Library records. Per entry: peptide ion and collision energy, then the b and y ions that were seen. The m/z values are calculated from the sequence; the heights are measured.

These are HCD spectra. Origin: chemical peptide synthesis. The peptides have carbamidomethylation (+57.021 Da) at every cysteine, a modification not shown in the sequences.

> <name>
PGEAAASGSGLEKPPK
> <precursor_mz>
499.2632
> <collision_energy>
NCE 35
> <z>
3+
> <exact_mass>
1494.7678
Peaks
171.1128  1.000 [y3^2] | 341.2183  0.864 [y3] | 244.1656  0.650 [y2]
147.1128  0.356 [y1] | 155.0815  0.275 [b2] | 355.1612  0.255 [b4]
284.1241  0.248 [b3] | 598.3559  0.233 [y5] | 469.3133  0.232 [y4]
426.1983  0.224 [b5] | 497.2354  0.193 [b6] | 768.4614  0.168 [y7]
500.2771  0.162 [y10^2] | 999.5469  0.133 [y10] | 428.2504  0.131 [y8^2]
571.3142  0.116 [y12^2] | 912.5149  0.102 [y9] | 855.4935  0.100 [y8]
606.8328  0.097 [y13^2] | 384.7343  0.095 [y7^2] | 456.7611  0.094 [y9^2]
699.8648  0.094 [y15^2] | 671.3541  0.079 [y14^2] | 356.2236  0.070 [y6^2]
785.3424  0.065 [b10] | 584.2675  0.061 [b7]

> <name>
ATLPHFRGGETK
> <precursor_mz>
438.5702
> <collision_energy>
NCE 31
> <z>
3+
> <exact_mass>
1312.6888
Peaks
514.7672  1.000 [y9^2] | 466.2408  0.330 [y8^2] | 794.4155  0.150 [y7]
248.1605  0.144 [y2] | 571.3093  0.139 [y10^2] | 173.0921  0.120 [b2]
931.4744  0.088 [y8] | 147.1128  0.071 [y1] | 1028.5272  0.045 [y9]
621.8331  0.038 [y11^2] | 397.7114  0.037 [y7^2] | 647.3471  0.020 [y6]
491.2460  0.017 [y5] | 584.2989  0.006 [b11^2]

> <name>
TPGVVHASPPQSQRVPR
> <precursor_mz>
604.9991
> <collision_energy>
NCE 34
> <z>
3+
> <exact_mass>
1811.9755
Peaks
680.3657  1.000 [y12^2] | 611.8362  0.690 [y11^2] | 729.8998  0.652 [y13^2]
576.3176  0.408 [y10^2] | 807.9448  0.322 [y15^2] | 532.8016  0.249 [y9^2]
256.1292  0.155 [b3] | 355.1976  0.131 [b4] | 779.4341  0.115 [y14^2]
199.1077  0.087 [b2] | 175.1190  0.078 [y1] | 856.4712  0.045 [y16^2]
272.1717  0.035 [y2] | 371.2401  0.026 [y3] | 484.2752  0.025 [y8^2]
1151.6279  0.024 [y10] | 1064.5959  0.024 [y9] | 328.2036  0.023 [y5^2]
967.5432  0.022 [y8] | 591.3250  0.021 [b6] | 662.3621  0.016 [b7]

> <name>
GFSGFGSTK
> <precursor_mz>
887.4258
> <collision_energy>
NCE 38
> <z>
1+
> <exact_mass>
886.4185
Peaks
248.1605  1.000 [y2] | 147.1128  0.987 [y1] | 205.0972  0.962 [b2]
392.2140  0.917 [y4] | 292.1292  0.676 [b3] | 335.1925  0.598 [y3]
683.3359  0.408 [y7] | 349.1506  0.326 [b4] | 596.3038  0.295 [y6]
539.2824  0.263 [y5]

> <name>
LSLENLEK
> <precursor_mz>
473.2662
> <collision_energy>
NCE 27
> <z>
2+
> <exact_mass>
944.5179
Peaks
832.4411  1.000 [y7] | 745.4091  0.911 [y6] | 201.1234  0.589 [b2]
632.3250  0.374 [y5] | 503.2824  0.183 [y4] | 373.2082  0.164 [y6^2]
147.1128  0.076 [y1] | 276.1554  0.071 [y2] | 389.2395  0.050 [y3]
416.7242  0.034 [y7^2] | 557.2930  0.031 [b5] | 443.2500  0.014 [b4]
314.2074  0.010 [b3] | 799.4196  0.004 [b7]

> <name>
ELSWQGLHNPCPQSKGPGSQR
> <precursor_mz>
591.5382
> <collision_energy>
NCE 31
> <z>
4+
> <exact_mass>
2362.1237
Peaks
601.3052  1.000 [y6] | 521.2755  0.869 [y10^2] | 707.6730  0.809 [y19^3]
649.8171  0.776 [y12^2] | 573.9496  0.608 [y16^3] | 706.8386  0.444 [y13^2]
816.4323  0.347 [y8] | 616.6358  0.330 [y17^3] | 544.2838  0.329 [y5]
517.2478  0.300 [y14^3] | 775.3680  0.291 [y14^2] | 678.6623  0.278 [y18^3]
860.4208  0.273 [y16^2] | 1041.5436  0.257 [y10] | 243.1339  0.209 [b2]
175.1190  0.203 [y1] | 729.4002  0.181 [y7] | 365.2037  0.096 [y7^2]
1298.6270  0.095 [y12] | 924.4501  0.086 [y17^2] | 433.5472  0.083 [y12^3]
330.1660  0.065 [b3] | 447.2310  0.060 [y4] | 301.1562  0.046 [y6^2]
745.3676  0.041 [y20^3] | 408.7198  0.040 [y8^2] | 347.8527  0.039 [y10^3]
944.4908  0.038 [y9] | 554.9425  0.036 [y15^3] | 1201.5742  0.031 [y11]
472.7491  0.029 [y9^2] | 303.1775  0.029 [y2] | 272.6455  0.027 [y5^2]

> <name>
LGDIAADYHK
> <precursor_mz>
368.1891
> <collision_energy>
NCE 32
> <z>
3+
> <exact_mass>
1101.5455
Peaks
704.3362  1.000 [y6] | 286.1397  0.686 [b3] | 633.2991  0.569 [y5]
284.1717  0.558 [y2] | 447.2350  0.415 [y3] | 562.2620  0.295 [y4]
171.1128  0.147 [b2] | 147.1128  0.144 [y1] | 224.1212  0.084 [y3^2]
817.4203  0.072 [y7] | 352.6718  0.068 [y6^2] | 317.1532  0.055 [y5^2]
409.2138  0.053 [y7^2] | 399.2238  0.051 [b4]

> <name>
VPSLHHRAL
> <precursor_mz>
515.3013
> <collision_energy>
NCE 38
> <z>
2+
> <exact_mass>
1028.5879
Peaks
496.2990  1.000 [y4] | 833.4741  0.740 [y7] | 633.3580  0.738 [y5]
465.7670  0.717 [y8^2] | 317.1826  0.383 [y5^2] | 930.5268  0.338 [y8]
417.2407  0.319 [y7^2] | 746.4420  0.312 [y6] | 359.2401  0.188 [y3]
197.1284  0.123 [b2] | 373.7246  0.122 [y6^2] | 284.1605  0.112 [b3]
132.1019  0.028 [y1]